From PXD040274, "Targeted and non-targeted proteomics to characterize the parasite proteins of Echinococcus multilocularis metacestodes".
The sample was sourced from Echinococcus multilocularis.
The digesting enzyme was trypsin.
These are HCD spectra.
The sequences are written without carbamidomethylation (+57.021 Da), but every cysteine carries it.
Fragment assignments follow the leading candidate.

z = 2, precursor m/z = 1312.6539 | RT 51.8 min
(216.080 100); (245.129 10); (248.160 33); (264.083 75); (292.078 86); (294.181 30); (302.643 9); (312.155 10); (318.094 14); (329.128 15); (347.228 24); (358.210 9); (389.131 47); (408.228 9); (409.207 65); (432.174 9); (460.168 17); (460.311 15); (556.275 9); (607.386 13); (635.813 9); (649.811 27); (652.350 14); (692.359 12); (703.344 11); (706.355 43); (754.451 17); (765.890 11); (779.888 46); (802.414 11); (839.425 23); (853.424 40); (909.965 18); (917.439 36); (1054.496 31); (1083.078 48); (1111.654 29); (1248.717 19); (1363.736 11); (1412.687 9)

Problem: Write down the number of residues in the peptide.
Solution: Residue count: 22.

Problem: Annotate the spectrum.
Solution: y2 +TK 248.160, y3 +V 347.228, y4 +I 460.311, y5 +F 607.386, y6 +F 754.451, y9 +PFI 1111.654, y10 +H 1248.717, y11 +D 1363.736, y18²⁺ 1083.078, b2 +CM 292.078, b3 +P 389.131, b4 +A 460.168, a2 264.083, a4 432.174, internal PF 245.129, internal PPV 294.181, internal PVD 312.155, internal PFI 358.210, internal FIF 408.228, internal PPVD 409.207, internal PPVDF 556.275, internal PFIFF 652.350, internal PPVDFF 703.344

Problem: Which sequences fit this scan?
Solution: CMPAPPVDFFVDHPFIFFIVTK - 99%

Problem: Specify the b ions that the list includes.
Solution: b2, b3 and b4.